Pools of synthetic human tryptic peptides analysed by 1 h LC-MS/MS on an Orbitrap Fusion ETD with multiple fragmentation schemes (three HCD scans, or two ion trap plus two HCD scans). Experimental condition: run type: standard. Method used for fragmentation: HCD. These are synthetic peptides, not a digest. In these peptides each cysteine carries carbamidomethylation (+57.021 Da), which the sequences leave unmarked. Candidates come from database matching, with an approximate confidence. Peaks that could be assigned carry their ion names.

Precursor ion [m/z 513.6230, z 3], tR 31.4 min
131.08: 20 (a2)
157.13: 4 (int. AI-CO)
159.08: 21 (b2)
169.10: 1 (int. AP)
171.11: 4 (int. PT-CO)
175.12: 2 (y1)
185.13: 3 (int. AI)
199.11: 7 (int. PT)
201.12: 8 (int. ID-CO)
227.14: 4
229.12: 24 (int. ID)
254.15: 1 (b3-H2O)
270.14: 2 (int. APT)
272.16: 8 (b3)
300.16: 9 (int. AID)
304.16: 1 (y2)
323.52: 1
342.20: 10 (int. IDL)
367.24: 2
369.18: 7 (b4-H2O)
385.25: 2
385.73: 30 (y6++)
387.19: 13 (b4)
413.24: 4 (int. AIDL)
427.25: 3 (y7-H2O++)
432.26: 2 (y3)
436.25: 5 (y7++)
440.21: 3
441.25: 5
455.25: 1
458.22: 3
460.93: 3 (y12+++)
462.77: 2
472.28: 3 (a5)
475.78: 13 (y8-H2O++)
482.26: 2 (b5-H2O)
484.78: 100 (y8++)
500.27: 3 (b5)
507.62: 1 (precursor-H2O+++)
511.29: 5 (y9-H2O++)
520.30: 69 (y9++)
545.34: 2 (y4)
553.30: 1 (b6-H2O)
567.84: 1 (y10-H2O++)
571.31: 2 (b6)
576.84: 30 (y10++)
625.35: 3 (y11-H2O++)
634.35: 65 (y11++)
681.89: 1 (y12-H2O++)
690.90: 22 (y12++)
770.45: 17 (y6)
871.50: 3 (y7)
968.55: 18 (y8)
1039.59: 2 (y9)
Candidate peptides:
1. SAIDLAPTPQLKER	99%
Modifications: none | Chemical formula: C67H115N19O22 | Calculated monoisotopic mass: 1537.8464 Da | Precursor mass error: +0.5 ppm | Matched intensity: 96% | Cleavages seen: 11 of 13 | Neutral mass: 1537.847 Da